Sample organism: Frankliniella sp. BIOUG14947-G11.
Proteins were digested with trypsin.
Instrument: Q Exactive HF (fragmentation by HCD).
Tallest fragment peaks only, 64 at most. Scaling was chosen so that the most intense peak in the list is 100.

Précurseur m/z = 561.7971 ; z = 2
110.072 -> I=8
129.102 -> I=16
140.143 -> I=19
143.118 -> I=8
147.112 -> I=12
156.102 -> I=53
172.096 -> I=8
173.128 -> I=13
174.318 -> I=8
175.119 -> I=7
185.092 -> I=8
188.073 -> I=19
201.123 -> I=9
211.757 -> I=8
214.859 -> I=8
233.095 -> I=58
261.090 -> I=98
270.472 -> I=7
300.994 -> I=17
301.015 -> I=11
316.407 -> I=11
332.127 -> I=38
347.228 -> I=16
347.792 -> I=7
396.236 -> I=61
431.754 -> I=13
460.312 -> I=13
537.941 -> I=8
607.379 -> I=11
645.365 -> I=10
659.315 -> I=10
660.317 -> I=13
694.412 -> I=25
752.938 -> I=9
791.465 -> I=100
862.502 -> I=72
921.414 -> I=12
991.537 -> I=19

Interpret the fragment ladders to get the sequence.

From precursor m/z 561.7971 and charge 2+, the neutral mass comes to 1121.580 Da.

For the y series, read from the C-terminus and start from water plus a proton (19.018):
y1 147.112: +128.094 = K
y(n) 347.228: +200.116 = tentatively L/I + S, or T + V, order unknown
y(n) 460.312: +113.084 = L/I
y(n) 607.379: +147.067 = F
y(n) 694.412: +87.033 = S
y(n) 791.465: +97.053 = P
y(n) 862.502: +71.037 = A
y(n) 991.537: +129.035 = E
Taking the last y ion from MH+ leaves 131.05 = M

b ions: N-terminus first, starting mass one proton (1.007):
b2 261.090: +260.083 = tentatively E + M, order unknown
b3 332.127: +71.037 = A

What the steps support is MEAPSFL[200.116]K; they leave the rest open. Read L as L or I.

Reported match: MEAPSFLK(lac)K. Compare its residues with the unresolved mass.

200.116 = K(lac) (calculated 200.116)
Total: 1121.579 Da calculated, 1121.580 Da from the precursor.

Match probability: 0.90
Annotation: 147.112 y1, 347.228 y2, 460.312 y3, 607.379 y4, 694.412 y5, 791.465 y6, 396.236 y6²⁺, 862.502 y7, 431.754 y7²⁺, 991.537 y8, 261.090 b2, 332.127 b3, 129.102 y1-H2O, 233.095 a2, 185.092 int PS